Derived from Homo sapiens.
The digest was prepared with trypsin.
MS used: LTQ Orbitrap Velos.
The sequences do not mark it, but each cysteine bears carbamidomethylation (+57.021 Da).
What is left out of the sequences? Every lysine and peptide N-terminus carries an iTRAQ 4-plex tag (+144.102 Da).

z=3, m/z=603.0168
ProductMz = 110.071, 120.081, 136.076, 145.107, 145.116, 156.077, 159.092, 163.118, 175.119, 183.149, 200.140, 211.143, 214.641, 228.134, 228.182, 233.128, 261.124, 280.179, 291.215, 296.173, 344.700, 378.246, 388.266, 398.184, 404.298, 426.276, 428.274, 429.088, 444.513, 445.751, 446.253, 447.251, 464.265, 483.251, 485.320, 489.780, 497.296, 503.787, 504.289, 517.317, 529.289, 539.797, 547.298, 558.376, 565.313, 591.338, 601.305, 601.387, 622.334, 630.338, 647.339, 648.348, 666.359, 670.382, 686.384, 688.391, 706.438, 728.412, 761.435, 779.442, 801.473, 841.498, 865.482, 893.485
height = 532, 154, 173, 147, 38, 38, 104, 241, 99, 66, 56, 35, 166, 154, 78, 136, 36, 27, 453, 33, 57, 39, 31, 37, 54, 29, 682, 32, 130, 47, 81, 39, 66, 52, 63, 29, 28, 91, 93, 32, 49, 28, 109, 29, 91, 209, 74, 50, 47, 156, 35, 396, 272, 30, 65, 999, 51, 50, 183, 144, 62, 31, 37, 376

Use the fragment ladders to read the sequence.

The precursor's neutral mass is 1806.029 Da, given m/z 603.0168 and charge 3+.

y series from the C-terminal end, starting value H2O + H+ (19.018):
y1 291.215: +272.197 = K(+144.10)
y2 428.274: +137.059 = H
y3 591.338: +163.064 = Y
y4 688.391: +97.053 = P
y5 801.473: +113.082 = L/I
End of the y ladder to MH+: 1005.56 = a gap (residues unknown)

Here is the b series, read from the N-terminus and starting from a proton (1.007):
b? 464.265: +463.258 = a gap consistent with R + Y, after taking off the terminal +144.10
b? 565.313: +101.048 = T
b? 666.359: +101.046 = T
b? 779.442: +113.083 = L/I
b? 893.485: +114.043 = N

The complement of y 801.473 lies 113.09 from b 893.485: L/I

Putting the steps together: [463.258 Da]TTLNLLPYHK. This is not a full sequence. Leu and Ile weigh the same, so both are written L.

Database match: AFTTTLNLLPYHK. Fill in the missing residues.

The gap of 463.258 is (itraq4)-AFT, calculated 463.255.
Total: 1806.028 Da calculated, 1806.029 Da from the precursor.

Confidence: 99%
Explained peaks: y1 at 291.215 | y2 at 428.274 | y2++ at 214.641 | y3 at 591.338 | y3++ at 296.173 | y4 at 688.391 | y4++ at 344.700 | y5 at 801.473 | b3 at 464.265 | b4 at 565.313 | b5 at 666.359 | b6 at 779.442 | b7 at 893.485 | y4-H2O at 670.382 | b3-H2O at 446.253 | b4-H2O at 547.298 | b5-H2O at 648.348 | b6-H2O at 761.435 | a7 at 865.482 | int. LP-CO at 183.149 | int. LN-CO at 200.140 | int. LP at 211.143 | int. LN at 228.134 | int. PY-CO at 233.128 | int. PY at 261.124 | int. PYH at 398.184 | immonium H at 110.071 | immonium F at 120.081 | immonium Y at 136.076 | tag ion at 145.107 | b3-H2O M+1 at 447.251